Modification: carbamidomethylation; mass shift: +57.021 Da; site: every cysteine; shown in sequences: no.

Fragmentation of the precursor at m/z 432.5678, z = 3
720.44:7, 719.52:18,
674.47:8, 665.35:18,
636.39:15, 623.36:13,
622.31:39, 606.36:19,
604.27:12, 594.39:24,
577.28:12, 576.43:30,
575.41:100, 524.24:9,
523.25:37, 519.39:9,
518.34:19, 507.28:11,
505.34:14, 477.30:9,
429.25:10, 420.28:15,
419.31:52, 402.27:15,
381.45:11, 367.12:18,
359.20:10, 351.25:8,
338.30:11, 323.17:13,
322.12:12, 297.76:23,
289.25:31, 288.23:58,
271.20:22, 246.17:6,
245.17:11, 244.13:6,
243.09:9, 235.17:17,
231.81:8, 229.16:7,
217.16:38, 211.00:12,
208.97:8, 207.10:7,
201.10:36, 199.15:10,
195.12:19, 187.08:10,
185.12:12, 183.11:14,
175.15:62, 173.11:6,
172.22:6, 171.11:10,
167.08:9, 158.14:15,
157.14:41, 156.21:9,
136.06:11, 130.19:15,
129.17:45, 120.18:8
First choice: GVGHGDVVGVMLR
Estimated probability: 0.99
Modifications: none
Matched intensity: 50%
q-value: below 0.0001
Species: Mycolicibacterium smegmatis
Fragment assignments: 129.17 = a2; 157.14 = b2; 175.15 = y1; 271.20 = y2-NH3; 288.23 = y2; 323.17 = a4; 351.25 = b4; 402.27 = y3-NH3; 419.31 = y3; 420.28 = y3 iso1; 518.34 = y4; 523.25 = b6; 524.24 = b6 iso1; 575.41 = y5; 576.43 = y5 iso1; 604.27 = b7-H2O; 622.31 = b7; 623.36 = b7 iso1; 674.47 = y6

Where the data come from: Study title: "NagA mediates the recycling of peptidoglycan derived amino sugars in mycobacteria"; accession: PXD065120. Taxonomy: Mycolicibacterium smegmatis. Sample conditions: material: whole cells; medium: Middlebrook 7H9; time: mid-exponential phase (OD600 0.8); genotype: wild type. Proteins were proteolysed with trypsin. Data were collected on Orbitrap Fusion. Expect fragment mass errors of up to 0.5 m/z.